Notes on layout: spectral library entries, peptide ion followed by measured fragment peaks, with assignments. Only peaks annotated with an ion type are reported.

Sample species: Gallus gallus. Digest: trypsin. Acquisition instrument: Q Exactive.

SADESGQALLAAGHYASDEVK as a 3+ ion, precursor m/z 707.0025
131.082:999 <a2>; 147.111:289 <y1>; 159.077:707 <b2>
246.184:183 <y2>; 274.103:485 <b3>; 332.111:132 <internal-DES>
344.157:169 <internal-SGQA>; 574.274:182 <y11++>; 630.816:223 <y12++>
648.319:178 <y6>; 687.357:202 <y13++>; 722.873:270 <y14++>
811.385:235 <y7>; 815.417:202 <y16++>; 858.935:247 <y17++>
948.441:134 <y8>; 980.967:144 <y19++>; 1005.463:360 <y9>
1076.500:427 <y10>; 1147.539:575 <y11>; 1260.623:433 <y12>
1373.703:166 <y13>
Conf.: 99%

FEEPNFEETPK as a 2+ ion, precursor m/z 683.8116
102.055:163 <E immonium>; 120.081:999 <F immonium>; 212.105:219 <internal-PN>
249.123:822 <a2>; 259.092:72 <internal-EE>; 277.118:671 <b2>
406.161:80 <b3>; 474.257:77 <y4>; 481.235:186 <y8++>
488.214:69 <internal-EPNF>; 603.300:109 <y5>; 617.257:71 <b5>
718.303:80 <internal-PNFEET>; 750.369:117 <y6>; 864.408:157 <y7>
961.462:638 <y8>; 1072.494:82 <y9-H2O>; 1090.507:180 <y9>
Conf.: 99%